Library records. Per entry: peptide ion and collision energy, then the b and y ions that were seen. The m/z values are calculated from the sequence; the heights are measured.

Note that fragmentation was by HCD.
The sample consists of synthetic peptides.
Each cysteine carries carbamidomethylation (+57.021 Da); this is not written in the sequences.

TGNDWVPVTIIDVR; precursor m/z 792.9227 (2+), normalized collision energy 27
175.119	1	y1
273.119	2	b3
274.187	9	y2
388.146	11	b4
389.214	2	y3
502.298	2	y4
574.226	9	b5
615.382	1	y5
673.294	14	b6
716.430	3	y6
912.551	100	y8
1011.620	14	y9
1197.699	5	y10
1312.726	2	y11

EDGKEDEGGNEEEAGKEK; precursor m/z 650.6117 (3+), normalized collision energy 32
147.113	18	y1
231.140	1	y4^2
245.077	17	b2
266.658	7	y5^2
276.155	27	y2
302.098	4	b3
331.179	5	y6^2
395.701	9	y7^2
404.250	6	y3
430.193	9	b4
459.178	4	b9^2
460.222	10	y8^2
461.272	53	y4
516.199	6	b10^2
517.243	14	y9^2
532.309	87	y5
545.754	11	y10^2
559.236	12	b5
574.265	21	y11^2
580.721	12	b11^2
638.786	12	y12^2
661.352	100	y6
674.263	14	b6
696.300	13	y13^2
709.763	2	b13^2
760.821	26	y14^2
790.394	88	y7
803.305	11	b7
824.868	5	y15^2
837.840	1	b16^2
853.379	25	y16^2
860.327	6	b8
910.893	8	y17^2
917.348	19	b9
919.437	31	y8
1031.391	15	b10
1033.480	7	y9
1090.501	4	y10
1147.523	7	y11
1160.434	7	b11
1289.476	2	b12
1391.592	2	y13
1418.519	2	b13

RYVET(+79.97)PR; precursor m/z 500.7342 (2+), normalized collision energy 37
175.119	33	y1
272.172	100	y2
320.172	3	b2
419.240	7	b3
548.283	13	b4

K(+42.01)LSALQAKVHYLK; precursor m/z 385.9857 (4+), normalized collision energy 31
147.113	88	y1
260.197	41	y2
284.197	100	b2
330.197	5	y5^2
371.229	76	b3
394.245	7	y6^2
423.260	41	y3
429.763	35	y7^2
442.266	62	b4
493.793	9	y8^2
550.335	25	y9^2
555.350	6	b5
560.319	52	y4
629.369	29	y11^2
641.369	7	b11^2
659.388	55	y5
787.482	20	y6
858.520	26	y7
986.578	7	y8

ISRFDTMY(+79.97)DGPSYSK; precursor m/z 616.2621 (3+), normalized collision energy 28
147.113	20	y1
199.108	3	y3^2
201.123	6	b2
234.145	30	y2
291.150	20	y5^2
310.164	2	b5^2
319.661	7	y6^2
357.224	10	b3
360.687	2	b6^2
377.174	3	y7^2
397.208	20	y3
484.240	16	y4
498.689	2	y8^2
504.293	6	b4
547.722	10	b8^2
564.209	18	y9^2
581.293	45	y5
605.236	9	b9^2
614.733	3	y10^2
619.320	44	b5
633.747	3	b10^2
638.314	100	y6
720.367	79	b6
753.341	92	y7
807.321	24	b13^2
823.831	15	y13^2
851.408	67	b7
867.347	89	y14^2
996.371	95	y8
1094.438	10	b8
1127.411	9	y9
1209.465	7	b9
1228.459	2	y10
1266.486	11	b10

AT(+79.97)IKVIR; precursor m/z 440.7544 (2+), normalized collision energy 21
175.119	22	y1
253.058	22	b2
258.187	7	y4^2
288.203	16	y2
314.729	100	y5^2
387.271	70	y3
405.236	10	y6^2
515.366	89	y4
628.450	39	y5